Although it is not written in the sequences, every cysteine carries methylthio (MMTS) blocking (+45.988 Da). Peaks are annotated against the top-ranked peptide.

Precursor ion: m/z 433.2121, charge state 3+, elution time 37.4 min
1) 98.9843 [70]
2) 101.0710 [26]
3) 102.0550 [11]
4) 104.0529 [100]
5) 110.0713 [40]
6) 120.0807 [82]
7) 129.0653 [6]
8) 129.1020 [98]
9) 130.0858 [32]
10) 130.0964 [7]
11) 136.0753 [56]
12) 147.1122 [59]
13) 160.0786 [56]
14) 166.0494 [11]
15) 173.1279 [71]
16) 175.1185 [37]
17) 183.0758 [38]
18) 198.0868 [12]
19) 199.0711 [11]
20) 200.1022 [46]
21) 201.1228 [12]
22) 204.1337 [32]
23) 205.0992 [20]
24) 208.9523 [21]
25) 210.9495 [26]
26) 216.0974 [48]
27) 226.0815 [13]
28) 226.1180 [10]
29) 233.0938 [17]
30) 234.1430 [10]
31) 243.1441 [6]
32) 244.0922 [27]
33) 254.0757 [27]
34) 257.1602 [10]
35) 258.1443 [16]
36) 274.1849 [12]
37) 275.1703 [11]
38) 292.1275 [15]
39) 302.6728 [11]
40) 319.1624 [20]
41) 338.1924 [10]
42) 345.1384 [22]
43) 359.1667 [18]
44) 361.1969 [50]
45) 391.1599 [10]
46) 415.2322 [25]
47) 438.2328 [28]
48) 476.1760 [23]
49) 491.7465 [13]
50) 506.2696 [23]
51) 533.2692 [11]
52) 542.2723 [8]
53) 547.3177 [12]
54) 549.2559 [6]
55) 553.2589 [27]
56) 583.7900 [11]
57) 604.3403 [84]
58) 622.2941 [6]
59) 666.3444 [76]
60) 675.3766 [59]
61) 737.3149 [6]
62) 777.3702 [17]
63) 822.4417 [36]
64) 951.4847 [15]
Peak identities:
m/z 147.11: y1 +K
m/z 547.32: y5
m/z 604.34: y6 +G
m/z 302.67: y6^2+
m/z 675.38: y7 +A
m/z 338.19: y7^2+
m/z 822.44: y8 +F
m/z 951.48: y9 +E
m/z 533.27: y10^2+ +N
m/z 583.79: y11^2+ +T
m/z 233.09: b2 +MT
m/z 476.18: b4 +NE
m/z 129.10: y1-H2O
m/z 130.09: y1-NH3
m/z 205.10: a2
m/z 198.09: internal GGT-H2O
m/z 216.10: internal GGT
m/z 345.14: internal TNE
m/z 391.16: internal NEF
m/z 102.06: immonium E
m/z 104.05: immonium M
m/z 120.08: immonium F
Peptide: MTNEFAGGTNKK [near certain, 99%]
Modifications: none; Elemental formula: C54H88N16O19S; Precursor error: +1.0 ppm; Species: Saccharomyces cerevisiae; Neutral mass: 1296.614 Da; Order not shown by the fragments: G8-K11

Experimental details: The sample is from Saccharomyces cerevisiae. Experimental condition: material: whole cell lysate, affinity pulldown eluate; medium: YPD; time: mid-exponential phase. Digestion: trypsin. Measured on Q Exactive.